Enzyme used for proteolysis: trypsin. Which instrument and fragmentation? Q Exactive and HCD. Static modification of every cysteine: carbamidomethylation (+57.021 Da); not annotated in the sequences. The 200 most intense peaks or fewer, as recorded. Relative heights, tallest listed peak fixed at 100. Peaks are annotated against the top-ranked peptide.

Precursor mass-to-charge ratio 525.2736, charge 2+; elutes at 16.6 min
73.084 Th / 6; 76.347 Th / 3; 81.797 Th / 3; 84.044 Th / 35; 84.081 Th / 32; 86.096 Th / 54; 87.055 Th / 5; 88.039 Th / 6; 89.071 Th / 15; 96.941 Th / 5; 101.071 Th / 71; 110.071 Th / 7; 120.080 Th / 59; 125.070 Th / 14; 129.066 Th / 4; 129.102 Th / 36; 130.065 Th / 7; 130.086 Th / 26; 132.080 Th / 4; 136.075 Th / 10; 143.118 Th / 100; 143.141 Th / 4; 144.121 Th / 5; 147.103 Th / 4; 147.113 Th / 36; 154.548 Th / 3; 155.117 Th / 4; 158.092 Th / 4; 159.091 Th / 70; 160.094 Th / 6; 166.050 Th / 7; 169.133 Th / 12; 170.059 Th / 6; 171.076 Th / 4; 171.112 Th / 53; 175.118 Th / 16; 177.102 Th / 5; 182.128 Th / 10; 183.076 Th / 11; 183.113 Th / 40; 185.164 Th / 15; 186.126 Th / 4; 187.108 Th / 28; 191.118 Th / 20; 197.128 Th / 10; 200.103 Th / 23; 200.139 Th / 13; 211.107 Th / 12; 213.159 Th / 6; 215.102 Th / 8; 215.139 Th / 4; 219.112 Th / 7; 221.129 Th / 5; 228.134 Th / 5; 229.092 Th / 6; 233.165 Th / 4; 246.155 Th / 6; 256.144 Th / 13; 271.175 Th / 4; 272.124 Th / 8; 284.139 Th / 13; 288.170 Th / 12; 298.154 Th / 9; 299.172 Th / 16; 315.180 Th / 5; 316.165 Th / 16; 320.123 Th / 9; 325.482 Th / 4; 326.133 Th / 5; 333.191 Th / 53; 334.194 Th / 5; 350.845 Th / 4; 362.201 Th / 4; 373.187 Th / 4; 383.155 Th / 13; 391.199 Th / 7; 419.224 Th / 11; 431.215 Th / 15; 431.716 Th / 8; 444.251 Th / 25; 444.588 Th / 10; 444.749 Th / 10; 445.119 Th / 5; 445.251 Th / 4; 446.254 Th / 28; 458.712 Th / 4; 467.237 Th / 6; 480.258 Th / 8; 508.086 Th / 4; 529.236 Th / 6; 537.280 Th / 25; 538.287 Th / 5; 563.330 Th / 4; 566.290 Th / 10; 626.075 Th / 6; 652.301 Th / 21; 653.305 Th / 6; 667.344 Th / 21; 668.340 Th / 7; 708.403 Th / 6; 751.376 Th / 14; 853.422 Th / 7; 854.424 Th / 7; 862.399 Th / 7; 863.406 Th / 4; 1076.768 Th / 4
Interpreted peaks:
147.113: y1
333.191: y2
480.258: y3
537.280: y4
652.301: y5
751.376: y6
171.112: b2
299.172: b3
129.102: y1-H2O
130.086: y1-NH3
315.180: y2-H2O
316.165: y2-NH3
862.399: y7-NH3
431.215: y7-H2O²⁺
143.118: a2
271.175: a3
272.124: internal VDG
320.123: internal DGF
84.044: imm(Q-NH3)
84.081: imm(K-NH3)
88.039: imm(D)
101.071: imm(Q)
120.080: imm(F)
159.091: imm(W)
144.121: a2 M+1
160.094: imm(W) M+1
334.194: y2 M+1
431.716: y7-H2O²⁺ M+1
538.287: y4 M+1
653.305: y5 M+1
863.406: y7-NH3 M+1
ID: VAQVDGFWK, confident, 99%
PTMs: none | Calculated mass: 1048.5342 Da | Bonds covered: 7 of 8 | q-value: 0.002 | Order taken from the database: V1-A2